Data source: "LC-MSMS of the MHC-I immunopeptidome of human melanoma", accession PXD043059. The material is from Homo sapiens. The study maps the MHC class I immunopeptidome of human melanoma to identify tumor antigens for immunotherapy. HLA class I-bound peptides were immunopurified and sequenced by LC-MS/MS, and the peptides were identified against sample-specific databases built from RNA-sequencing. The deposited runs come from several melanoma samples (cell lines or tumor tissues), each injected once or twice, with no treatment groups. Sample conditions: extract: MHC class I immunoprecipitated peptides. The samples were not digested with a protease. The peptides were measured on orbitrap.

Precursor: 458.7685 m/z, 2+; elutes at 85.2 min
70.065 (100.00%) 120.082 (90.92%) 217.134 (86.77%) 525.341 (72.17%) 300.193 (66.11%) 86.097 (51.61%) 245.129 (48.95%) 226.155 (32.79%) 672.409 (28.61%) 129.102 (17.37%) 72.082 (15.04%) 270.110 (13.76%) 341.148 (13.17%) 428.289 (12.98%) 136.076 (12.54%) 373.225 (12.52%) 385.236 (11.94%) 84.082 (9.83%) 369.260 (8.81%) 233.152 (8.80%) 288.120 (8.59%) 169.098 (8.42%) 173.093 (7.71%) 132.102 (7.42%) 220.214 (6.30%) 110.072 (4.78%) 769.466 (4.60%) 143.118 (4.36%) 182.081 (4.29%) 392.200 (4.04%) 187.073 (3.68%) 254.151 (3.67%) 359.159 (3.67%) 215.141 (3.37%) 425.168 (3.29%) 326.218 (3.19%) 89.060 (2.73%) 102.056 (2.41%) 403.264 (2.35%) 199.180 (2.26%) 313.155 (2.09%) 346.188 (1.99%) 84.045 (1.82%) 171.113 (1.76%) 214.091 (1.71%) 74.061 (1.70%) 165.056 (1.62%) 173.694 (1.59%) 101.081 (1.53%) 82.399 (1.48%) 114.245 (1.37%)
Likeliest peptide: FPFPKPAL - 0.99
Modified residues: none
Formula: C48H69N9O9
Calculated mass: 915.5218 Da
Precursor error: +0.7 ppm
Intensity explained: 79%
Cleavages seen: 6 of 7
Stretches of unproven order: P6-A7
Ions assigned:
  70.065 imm. P
  84.082 imm. K-NH3
  86.097 imm. L/I
  120.082 imm. F
  132.102 y1
  169.098 PA internal
  217.134 a2
  226.155 PK internal
  245.129 b2
  300.193 y3
  373.225 FPK internal
  385.236 y7^2
  392.200 b3
  428.289 y4
  525.341 y5
  672.409 y6
  769.466 y7